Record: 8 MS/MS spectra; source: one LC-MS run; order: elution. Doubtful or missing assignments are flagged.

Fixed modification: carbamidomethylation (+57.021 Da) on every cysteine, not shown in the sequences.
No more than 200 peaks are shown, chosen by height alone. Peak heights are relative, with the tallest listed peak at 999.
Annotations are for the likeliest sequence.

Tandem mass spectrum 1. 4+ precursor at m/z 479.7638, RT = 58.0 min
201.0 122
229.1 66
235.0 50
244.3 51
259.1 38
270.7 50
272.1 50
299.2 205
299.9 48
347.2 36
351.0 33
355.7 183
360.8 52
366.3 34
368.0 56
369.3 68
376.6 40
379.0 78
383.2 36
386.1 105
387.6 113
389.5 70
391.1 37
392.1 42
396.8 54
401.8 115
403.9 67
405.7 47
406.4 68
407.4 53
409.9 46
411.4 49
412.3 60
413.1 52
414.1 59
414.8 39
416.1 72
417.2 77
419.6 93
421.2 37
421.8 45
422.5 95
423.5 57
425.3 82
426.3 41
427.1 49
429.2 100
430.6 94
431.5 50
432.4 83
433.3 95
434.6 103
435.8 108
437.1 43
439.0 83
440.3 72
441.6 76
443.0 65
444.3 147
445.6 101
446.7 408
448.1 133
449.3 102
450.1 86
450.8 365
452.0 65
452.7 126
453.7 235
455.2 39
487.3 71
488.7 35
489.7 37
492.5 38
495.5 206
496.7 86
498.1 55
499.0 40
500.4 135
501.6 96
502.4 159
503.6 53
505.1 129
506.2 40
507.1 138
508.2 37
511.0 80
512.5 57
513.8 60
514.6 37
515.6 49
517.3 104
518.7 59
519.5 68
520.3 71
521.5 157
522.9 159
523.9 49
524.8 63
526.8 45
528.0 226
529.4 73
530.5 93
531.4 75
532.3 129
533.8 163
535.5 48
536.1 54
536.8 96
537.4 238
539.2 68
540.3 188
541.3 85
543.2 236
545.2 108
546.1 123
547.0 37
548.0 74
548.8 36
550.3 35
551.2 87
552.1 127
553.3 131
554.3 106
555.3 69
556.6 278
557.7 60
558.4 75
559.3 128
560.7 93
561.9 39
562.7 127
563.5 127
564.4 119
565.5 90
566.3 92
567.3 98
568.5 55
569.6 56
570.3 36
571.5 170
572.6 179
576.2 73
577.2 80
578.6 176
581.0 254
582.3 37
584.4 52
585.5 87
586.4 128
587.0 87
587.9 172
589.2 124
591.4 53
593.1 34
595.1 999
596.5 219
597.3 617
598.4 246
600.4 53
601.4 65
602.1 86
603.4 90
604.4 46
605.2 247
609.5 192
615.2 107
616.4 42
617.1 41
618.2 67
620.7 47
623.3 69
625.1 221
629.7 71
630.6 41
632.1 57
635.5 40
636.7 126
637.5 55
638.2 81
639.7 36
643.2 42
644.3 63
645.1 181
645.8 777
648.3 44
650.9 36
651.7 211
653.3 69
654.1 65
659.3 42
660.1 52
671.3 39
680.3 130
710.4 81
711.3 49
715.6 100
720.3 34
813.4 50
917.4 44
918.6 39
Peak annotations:
b4 or y3: 386.1
y4: 487.3
y10 2+: 537.4
y5: 558.4
b11 2+: 595.1
y6-H2O: 597.3
y6-H2O isotope: 598.4
y6: 615.2
y6 isotope: 616.4
b12 2+: 651.7
b14 2+: 715.6
Top hit: DGVNSKKNVFVIGATNRP
ID confidence: 98%
Protein match: Cell division cycle protein 48 (cdc48, Q9P3A7)
Location: 628-645
Protein's organism: Schizosaccharomyces pombe
Measured neutral mass: 1915.026 Da

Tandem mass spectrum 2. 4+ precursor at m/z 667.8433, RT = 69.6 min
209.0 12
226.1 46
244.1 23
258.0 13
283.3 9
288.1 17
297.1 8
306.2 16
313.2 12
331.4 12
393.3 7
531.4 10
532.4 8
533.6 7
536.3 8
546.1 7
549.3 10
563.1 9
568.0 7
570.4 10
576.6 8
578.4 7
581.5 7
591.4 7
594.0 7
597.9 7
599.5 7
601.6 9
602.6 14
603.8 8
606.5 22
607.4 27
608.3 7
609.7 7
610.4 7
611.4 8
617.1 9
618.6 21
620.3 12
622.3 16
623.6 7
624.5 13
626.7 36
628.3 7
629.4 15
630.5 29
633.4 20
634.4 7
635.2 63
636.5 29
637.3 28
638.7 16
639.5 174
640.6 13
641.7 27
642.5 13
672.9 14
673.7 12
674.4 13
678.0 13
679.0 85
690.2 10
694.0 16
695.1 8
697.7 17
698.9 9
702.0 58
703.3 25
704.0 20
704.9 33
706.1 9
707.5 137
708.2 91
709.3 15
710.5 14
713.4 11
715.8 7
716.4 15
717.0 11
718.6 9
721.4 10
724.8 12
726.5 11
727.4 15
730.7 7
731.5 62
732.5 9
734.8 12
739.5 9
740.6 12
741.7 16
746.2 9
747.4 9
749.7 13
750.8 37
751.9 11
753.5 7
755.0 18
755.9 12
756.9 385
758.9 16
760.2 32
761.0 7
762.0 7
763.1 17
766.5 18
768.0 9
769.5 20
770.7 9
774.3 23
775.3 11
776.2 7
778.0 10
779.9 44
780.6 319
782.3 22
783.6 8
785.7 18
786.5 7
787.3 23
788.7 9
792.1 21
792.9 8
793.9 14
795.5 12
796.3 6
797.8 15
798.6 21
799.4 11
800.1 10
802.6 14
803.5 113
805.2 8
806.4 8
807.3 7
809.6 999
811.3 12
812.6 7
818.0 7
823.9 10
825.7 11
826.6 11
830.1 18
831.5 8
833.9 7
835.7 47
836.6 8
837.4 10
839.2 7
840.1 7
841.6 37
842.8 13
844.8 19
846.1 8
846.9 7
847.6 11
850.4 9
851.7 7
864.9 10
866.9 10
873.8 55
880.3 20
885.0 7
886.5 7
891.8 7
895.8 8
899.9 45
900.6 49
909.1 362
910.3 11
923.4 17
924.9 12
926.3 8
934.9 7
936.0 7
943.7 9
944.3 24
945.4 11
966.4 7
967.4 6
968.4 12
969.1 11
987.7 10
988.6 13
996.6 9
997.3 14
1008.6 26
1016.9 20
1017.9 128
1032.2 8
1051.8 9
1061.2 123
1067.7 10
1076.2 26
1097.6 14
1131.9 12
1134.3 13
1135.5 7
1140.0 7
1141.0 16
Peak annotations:
b2-H2O: 226.1
b2: 244.1
y20 3+: 707.5
y21 3+: 756.9
y23 3+: 809.6
Top hit: DKSAFSPSGIRVGTPAMTTRGFKEQ
ID confidence: 99%
Protein match: Probable serine hydroxymethyltransferase, cytosolic (SPAC24C9.12c, O13972)
Location: 377-401
Protein's organism: Schizosaccharomyces pombe
Measured neutral mass: 2667.344 Da

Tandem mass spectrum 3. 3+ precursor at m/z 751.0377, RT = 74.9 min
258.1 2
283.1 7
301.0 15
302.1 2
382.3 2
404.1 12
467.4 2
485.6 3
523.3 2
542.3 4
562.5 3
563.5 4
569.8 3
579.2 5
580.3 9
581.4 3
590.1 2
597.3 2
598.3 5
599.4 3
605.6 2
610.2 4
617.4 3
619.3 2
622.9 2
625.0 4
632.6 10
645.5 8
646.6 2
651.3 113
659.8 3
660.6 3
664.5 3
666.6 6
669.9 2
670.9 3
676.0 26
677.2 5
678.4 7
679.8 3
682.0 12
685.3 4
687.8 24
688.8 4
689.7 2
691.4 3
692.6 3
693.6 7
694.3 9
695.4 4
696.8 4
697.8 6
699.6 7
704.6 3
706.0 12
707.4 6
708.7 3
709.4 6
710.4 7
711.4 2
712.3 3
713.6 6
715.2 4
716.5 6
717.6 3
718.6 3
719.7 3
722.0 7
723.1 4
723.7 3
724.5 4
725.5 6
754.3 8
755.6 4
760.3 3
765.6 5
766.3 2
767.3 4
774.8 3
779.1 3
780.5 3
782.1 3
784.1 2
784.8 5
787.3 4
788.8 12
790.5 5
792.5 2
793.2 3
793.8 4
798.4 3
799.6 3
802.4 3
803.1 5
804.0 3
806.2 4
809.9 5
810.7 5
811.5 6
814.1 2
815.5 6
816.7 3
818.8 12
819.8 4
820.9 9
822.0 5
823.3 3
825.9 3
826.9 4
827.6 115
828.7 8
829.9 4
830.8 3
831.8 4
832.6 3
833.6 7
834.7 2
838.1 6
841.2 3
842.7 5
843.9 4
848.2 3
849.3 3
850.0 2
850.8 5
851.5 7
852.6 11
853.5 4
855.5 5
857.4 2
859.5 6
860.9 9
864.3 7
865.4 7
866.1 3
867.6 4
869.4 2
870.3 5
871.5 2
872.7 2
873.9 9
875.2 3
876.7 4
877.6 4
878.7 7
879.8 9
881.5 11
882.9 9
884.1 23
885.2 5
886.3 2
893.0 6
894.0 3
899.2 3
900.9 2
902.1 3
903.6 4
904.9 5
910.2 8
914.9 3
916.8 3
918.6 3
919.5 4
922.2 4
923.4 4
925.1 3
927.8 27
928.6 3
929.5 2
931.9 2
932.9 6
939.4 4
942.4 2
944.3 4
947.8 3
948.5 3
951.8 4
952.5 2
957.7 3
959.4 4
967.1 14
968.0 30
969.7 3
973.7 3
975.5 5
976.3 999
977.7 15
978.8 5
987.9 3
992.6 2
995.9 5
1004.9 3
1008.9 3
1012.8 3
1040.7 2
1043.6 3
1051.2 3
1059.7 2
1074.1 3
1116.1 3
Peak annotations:
y20 3+: 651.3
y14 2+: 676.0
y21-H2O 3+: 687.8
y17 2+: 827.6
y18 2+: 884.1
y19 2+: 927.8
y20 2+: 976.3
Top hit: DGQPSIFGVSGYSGAGTKPSPKN
ID confidence: 60%
Measured neutral mass: 2250.091 Da

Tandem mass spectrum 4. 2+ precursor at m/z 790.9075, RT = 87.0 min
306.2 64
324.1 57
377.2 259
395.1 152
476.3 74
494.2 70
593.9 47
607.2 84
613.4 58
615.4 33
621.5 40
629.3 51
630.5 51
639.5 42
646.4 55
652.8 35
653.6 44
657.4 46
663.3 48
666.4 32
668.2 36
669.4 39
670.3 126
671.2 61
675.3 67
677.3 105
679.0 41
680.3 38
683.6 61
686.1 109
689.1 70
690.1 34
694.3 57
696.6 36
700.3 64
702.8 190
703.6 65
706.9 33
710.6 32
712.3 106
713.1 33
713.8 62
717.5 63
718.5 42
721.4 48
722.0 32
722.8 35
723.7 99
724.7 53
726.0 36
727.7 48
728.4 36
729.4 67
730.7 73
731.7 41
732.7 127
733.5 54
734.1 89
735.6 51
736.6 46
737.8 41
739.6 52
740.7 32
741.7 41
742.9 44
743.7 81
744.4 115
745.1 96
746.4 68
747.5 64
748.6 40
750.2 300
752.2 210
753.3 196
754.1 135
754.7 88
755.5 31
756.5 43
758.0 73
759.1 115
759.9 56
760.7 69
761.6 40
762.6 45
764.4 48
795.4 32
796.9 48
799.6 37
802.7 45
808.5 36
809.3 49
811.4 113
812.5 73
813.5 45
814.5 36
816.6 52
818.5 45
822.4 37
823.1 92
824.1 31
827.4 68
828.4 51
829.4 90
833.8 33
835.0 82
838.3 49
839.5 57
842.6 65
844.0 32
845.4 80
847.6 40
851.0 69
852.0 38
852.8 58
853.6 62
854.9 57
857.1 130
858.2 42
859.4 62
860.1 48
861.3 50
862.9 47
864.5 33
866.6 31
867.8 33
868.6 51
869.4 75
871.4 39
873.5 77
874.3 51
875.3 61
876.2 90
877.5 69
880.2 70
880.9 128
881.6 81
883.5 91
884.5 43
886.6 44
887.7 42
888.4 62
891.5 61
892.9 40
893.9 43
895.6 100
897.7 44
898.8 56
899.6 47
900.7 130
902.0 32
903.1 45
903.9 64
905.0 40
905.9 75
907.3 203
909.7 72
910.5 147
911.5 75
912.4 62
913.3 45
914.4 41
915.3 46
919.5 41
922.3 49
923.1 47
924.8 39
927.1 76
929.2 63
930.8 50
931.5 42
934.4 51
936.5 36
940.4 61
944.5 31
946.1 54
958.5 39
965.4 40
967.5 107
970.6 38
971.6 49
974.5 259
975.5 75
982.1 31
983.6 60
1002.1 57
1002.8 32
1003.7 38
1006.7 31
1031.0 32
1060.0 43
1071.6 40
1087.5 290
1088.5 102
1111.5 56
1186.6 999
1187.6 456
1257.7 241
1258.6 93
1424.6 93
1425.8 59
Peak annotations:
y4-H2O: 377.2
y4: 395.1
y5: 494.2
y6: 607.2
y12 2+: 677.3
b12 2+: 702.8
b7: 811.4
b7 isotope: 812.5
b8: 974.5
b8 isotope: 975.5
b9: 1087.5
b9 isotope: 1088.5
b10: 1186.6
b10 isotope: 1187.6
b11: 1257.7
b11 isotope: 1258.6
Top hit: DILQQRGYLVAM[Oxidation]TG
ID confidence: 99%
Measured neutral mass: 1579.800 Da

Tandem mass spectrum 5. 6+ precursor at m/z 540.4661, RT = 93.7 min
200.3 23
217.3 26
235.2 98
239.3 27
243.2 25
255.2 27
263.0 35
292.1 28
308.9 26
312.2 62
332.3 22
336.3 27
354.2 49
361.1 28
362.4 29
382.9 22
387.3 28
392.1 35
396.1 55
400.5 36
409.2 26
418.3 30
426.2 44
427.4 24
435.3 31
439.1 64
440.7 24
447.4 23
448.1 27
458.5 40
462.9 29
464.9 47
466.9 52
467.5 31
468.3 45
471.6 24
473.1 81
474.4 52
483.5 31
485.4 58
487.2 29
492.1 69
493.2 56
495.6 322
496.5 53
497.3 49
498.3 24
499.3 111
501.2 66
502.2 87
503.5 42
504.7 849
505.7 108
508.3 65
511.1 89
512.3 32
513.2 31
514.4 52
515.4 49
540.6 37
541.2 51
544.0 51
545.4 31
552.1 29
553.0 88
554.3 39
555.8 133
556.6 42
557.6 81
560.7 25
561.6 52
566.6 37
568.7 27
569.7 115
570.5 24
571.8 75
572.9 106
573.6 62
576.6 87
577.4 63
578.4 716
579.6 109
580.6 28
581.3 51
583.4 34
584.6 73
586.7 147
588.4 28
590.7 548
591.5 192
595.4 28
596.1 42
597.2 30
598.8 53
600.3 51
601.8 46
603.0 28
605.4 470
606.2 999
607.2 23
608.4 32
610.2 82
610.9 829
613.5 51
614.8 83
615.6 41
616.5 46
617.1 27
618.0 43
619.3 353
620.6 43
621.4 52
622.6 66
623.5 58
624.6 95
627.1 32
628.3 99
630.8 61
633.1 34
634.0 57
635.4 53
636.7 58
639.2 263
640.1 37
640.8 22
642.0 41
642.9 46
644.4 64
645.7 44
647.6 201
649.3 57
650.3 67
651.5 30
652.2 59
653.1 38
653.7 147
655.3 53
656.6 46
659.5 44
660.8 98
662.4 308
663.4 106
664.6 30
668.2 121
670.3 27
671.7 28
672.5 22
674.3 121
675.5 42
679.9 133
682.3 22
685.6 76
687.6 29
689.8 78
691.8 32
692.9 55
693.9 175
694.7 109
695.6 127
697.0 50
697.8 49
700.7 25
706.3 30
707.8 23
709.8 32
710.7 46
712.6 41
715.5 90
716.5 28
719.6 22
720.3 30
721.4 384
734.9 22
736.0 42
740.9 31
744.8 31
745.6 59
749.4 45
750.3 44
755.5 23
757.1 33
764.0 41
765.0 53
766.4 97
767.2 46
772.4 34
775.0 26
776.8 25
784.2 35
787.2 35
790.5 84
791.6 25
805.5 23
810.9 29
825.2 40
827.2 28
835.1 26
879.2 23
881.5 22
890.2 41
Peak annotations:
b15 3+: 555.8
y18 3+: 653.7
y6: 662.4
y6 isotope: 663.4
b7: 766.4
y7: 790.5
y7 isotope: 791.6
Top hit: DTHIGELLAKAMERVGKEGVITVKEGRTIS
ID confidence: 90%
Protein match: Heat shock protein 60, mitochondrial (hsp60, Q09864)
Location: 186-215
Protein's organism: Schizosaccharomyces pombe
Measured neutral mass: 3236.753 Da

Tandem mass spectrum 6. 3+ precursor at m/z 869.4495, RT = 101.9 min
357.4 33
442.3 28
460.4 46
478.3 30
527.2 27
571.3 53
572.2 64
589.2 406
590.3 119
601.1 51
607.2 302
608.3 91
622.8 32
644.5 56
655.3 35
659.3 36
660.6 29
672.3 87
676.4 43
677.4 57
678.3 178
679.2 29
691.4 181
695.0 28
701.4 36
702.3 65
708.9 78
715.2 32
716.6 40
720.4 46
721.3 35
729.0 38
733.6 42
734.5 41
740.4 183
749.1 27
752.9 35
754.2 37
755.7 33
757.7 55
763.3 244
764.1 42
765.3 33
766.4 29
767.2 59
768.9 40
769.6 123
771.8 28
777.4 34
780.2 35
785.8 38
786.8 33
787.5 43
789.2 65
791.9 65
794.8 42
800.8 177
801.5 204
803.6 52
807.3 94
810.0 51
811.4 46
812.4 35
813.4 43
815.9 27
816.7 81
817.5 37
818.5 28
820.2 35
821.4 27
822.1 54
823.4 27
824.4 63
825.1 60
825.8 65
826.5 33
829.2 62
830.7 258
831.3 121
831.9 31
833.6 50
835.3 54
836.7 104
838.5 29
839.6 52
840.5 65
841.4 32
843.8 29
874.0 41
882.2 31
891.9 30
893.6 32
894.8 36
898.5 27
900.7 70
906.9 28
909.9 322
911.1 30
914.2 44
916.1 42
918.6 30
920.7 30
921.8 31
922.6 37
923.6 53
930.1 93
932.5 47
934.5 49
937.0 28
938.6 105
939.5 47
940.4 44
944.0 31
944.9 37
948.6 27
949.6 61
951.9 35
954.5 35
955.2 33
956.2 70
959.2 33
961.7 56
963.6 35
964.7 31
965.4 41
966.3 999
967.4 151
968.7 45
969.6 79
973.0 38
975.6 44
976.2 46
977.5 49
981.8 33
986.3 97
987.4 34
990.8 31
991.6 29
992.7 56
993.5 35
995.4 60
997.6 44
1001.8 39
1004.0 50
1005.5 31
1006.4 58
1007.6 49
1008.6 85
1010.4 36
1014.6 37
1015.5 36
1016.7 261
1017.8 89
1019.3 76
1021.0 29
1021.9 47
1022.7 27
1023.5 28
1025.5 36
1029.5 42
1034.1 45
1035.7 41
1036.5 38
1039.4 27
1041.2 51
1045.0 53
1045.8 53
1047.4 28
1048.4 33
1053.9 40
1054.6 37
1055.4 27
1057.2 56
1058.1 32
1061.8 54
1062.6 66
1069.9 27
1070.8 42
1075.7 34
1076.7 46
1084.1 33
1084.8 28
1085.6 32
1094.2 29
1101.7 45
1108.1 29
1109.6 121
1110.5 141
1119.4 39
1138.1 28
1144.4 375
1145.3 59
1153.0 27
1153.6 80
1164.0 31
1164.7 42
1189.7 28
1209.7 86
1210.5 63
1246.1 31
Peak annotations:
y7: 676.4
b19 3+: 678.3
b21 3+: 740.4
b15 2+ or b24 3+: 830.7
y24 3+: 831.3
b8: 840.5
b8 isotope: 841.4
b17 2+: 909.9
b18 2+: 966.3
b19 2+: 1016.7
b21 2+: 1109.6
b23 2+: 1209.7
Top hit: DGRVVTPDVHLQVDQSAITGESLAV
ID confidence: 90%
Protein match: Plasma membrane ATPase 1 (pma1, P09627)
Location: 211-235
Protein's organism: Schizosaccharomyces pombe
Measured neutral mass: 2605.327 Da

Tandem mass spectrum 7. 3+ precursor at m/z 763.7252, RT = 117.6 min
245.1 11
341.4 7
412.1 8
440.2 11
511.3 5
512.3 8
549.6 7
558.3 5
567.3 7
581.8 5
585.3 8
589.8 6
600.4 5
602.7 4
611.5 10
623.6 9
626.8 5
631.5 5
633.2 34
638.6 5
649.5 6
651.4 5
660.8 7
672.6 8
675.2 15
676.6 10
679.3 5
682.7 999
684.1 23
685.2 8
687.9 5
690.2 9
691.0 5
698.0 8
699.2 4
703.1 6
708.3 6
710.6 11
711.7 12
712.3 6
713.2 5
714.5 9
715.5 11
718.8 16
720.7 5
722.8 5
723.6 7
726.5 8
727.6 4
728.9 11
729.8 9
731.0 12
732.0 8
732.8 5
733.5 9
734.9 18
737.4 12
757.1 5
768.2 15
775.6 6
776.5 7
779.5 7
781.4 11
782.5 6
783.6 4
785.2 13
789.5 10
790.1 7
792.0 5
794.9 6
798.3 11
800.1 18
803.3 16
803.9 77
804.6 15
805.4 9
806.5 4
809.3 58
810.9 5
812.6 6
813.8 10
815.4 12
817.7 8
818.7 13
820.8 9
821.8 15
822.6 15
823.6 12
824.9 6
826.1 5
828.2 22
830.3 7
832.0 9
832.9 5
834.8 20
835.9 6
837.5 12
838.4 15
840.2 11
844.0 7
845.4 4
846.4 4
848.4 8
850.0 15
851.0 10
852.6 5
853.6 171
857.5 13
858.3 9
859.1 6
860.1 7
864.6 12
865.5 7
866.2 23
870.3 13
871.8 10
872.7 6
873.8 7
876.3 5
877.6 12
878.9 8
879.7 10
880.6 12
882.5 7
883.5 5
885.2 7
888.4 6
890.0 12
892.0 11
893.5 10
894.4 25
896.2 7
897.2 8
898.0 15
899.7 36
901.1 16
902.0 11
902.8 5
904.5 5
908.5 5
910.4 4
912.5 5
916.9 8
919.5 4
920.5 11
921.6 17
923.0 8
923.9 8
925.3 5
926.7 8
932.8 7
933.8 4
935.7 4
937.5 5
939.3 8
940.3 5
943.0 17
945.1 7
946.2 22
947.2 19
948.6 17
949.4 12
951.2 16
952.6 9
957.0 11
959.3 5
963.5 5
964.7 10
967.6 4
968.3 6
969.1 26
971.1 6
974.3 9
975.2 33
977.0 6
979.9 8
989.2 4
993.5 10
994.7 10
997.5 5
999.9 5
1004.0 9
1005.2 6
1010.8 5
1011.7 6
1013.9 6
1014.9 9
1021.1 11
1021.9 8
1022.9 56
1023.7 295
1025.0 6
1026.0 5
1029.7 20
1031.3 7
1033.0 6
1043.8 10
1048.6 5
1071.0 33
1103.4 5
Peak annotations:
y19 3+: 682.7
b6: 684.1
b6 isotope: 685.2
y15 2+: 803.9
y17 2+: 946.2
y19 2+: 1022.9
b20 2+: 1071.0
Top hit: DEPGWVAVSSMVVKKEVAQVM
ID confidence: 90%
Protein match: ATP phosphoribosyltransferase (his1, P40373)
Location: 269-289
Protein's organism: Schizosaccharomyces pombe
Measured neutral mass: 2288.154 Da

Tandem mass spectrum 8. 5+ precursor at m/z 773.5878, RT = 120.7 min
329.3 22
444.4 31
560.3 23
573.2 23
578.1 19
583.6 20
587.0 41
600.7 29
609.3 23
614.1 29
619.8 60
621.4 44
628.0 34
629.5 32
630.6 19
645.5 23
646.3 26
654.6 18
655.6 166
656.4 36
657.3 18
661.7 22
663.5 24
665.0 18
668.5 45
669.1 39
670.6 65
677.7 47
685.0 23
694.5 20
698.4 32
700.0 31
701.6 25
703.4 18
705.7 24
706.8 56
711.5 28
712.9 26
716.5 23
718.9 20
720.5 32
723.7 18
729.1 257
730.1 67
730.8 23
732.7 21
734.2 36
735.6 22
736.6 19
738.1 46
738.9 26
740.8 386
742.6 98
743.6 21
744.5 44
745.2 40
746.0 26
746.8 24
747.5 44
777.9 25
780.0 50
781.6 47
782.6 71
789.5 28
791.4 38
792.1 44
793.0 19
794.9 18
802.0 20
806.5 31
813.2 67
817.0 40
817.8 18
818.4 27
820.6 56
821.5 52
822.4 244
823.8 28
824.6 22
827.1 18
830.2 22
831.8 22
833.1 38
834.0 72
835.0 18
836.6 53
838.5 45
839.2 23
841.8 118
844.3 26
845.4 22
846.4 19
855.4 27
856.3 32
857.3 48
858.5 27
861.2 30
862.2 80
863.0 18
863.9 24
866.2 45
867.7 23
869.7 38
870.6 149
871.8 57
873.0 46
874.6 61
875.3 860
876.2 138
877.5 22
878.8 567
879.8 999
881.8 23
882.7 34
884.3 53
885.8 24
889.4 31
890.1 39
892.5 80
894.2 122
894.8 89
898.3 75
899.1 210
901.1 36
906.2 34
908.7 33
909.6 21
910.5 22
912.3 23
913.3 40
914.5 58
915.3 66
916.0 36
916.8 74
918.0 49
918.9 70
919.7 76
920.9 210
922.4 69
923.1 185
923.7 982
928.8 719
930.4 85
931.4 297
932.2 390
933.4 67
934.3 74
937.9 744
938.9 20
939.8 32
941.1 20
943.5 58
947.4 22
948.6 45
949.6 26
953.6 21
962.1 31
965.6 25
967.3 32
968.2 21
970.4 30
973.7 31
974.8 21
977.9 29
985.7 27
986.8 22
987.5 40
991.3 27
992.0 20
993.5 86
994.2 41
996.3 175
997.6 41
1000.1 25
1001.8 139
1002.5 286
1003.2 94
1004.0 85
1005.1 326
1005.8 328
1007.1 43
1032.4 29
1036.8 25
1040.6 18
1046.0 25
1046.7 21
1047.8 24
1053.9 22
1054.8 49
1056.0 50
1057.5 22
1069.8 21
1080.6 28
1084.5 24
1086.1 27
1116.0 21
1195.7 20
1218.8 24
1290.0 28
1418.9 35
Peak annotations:
y13 2+: 655.6
y14 2+: 729.1
b8: 791.4
y16 2+: 822.4
b17 2+: 875.3
y17 2+: 878.8
y18 2+ or b27 3+: 928.8
b9-NH3: 930.4
b18 2+: 931.4
y9: 943.5
b9: 947.4
y19 2+: 1001.8
b19 2+: 1005.1
y10: 1080.6
Top hit: DASAVEAFRKSLTSLGDIFVNDAFGTAHRAHSSMVGV
ID confidence: 90%
Protein match: Phosphoglycerate kinase (pgk1, O60101)
Location: 141-177
Protein's organism: Schizosaccharomyces pombe
Measured neutral mass: 3862.903 Da

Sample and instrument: The analysed material came from Schizosaccharomyces pombe OY26. Conditions of this sample: strain: oy26; material: whole cell lysate; extract: in-gel digest with AspN. Digestion protease: Asp-N. Setup: LTQ Orbitrap Elite, CID. Low-resolution MS/MS; allow 0.5 m/z on fragment masses.